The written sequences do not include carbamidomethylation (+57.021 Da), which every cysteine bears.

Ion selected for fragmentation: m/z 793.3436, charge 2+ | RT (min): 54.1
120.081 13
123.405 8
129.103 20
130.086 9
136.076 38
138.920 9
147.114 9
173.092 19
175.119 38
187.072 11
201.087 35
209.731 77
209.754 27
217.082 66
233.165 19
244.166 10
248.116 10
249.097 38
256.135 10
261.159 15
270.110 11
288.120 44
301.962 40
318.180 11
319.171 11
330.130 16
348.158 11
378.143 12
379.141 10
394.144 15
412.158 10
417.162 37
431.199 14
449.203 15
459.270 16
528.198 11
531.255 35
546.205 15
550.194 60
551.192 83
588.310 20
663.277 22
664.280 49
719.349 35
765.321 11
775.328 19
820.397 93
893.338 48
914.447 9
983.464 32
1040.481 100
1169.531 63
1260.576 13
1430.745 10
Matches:
  TDAEEGYTMEAAAAR, probability 0.99
Elemental formula: C64H100N18O27S; Calculated mass: 1584.6726 Da; Mass error: +0.0 ppm; Intensity explained: 47%; Backbone bonds with an ion: 10 of 14; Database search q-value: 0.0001; Source protein: Plastid division protein CDP1, chloroplastic (CDP1, Q8VY16); Residues: 124-138; Organism: Arabidopsis thaliana
Peak assignments: 1040.481 -> y10+ | 820.397 -> y8+ | 217.082 -> b2+ | 1169.531 -> y11+ | 288.120 -> b3+ | 136.076 -> Y immonium | 175.119 -> y1+ | 417.162 -> b4+ | 719.349 -> y7+ | 201.087 -> internal AE | 983.464 -> y9+ | 588.310 -> y6+ | 173.092 -> internal AE-CO | 459.270 -> y5+ | 330.130 -> internal AEE | 546.205 -> b5+ | 270.110 -> b3-H2O+ | 528.198 -> b5-H2O+ | 187.072 -> internal DA

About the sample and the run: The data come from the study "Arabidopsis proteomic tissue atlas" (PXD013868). Species sampled: Arabidopsis thaliana. The sample: strain: Columbia-0; genotype: wild type. Digestion protease: trypsin. The instrument was Q Exactive HF, and the fragmentation method was HCD.